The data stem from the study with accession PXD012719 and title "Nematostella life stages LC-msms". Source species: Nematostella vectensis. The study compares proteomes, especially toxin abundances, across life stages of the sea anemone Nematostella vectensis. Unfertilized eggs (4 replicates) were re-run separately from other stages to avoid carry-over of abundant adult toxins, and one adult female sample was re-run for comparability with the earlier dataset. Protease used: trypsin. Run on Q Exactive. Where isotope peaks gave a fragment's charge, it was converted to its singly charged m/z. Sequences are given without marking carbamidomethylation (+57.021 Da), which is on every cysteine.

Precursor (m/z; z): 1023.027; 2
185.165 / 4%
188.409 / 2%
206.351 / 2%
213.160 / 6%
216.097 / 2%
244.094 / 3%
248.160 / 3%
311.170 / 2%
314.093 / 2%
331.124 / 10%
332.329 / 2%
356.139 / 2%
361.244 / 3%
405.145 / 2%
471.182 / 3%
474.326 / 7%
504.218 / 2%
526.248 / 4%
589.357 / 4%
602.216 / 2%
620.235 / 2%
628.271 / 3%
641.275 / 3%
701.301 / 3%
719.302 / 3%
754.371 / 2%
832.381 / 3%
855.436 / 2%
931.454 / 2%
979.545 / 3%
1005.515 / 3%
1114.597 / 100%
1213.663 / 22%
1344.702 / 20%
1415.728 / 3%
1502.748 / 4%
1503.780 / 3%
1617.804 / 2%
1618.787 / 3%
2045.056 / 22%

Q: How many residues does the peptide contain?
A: Number of residues: 19.

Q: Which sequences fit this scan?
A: IVSQDSAMVPEEAVDLLTK
Est. probability: 0.99

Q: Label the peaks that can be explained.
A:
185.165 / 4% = a2
188.409 / 2% = n/a
206.351 / 2% = n/a
213.160 / 6% = b2
216.097 / 2% = internal SQ
244.094 / 3% = internal QD
248.160 / 3% = y2
311.170 / 2% = n/a
314.093 / 2% = n/a
331.124 / 10% = internal SQD
332.329 / 2% = n/a
356.139 / 2% = n/a
361.244 / 3% = y3
405.145 / 2% = internal DSAM
471.182 / 3% = n/a
474.326 / 7% = y4
504.218 / 2% = n/a
526.248 / 4% = b5-NH3
589.357 / 4% = y5
602.216 / 2% = n/a
620.235 / 2% = n/a
628.271 / 3% = n/a
641.275 / 3% = internal PEEAVD
701.301 / 3% = n/a
719.302 / 3% = n/a
754.371 / 2% = n/a
832.381 / 3% = b8
855.436 / 2% = n/a
931.454 / 2% = b9
979.545 / 3% = n/a
1005.515 / 3% = n/a
1114.597 / 100% = y10
1213.663 / 22% = y11
1344.702 / 20% = y12
1415.728 / 3% = y13
1502.748 / 4% = n/a
1503.780 / 3% = n/a
1617.804 / 2% = y15
1618.787 / 3% = n/a
2045.056 / 22% = precursor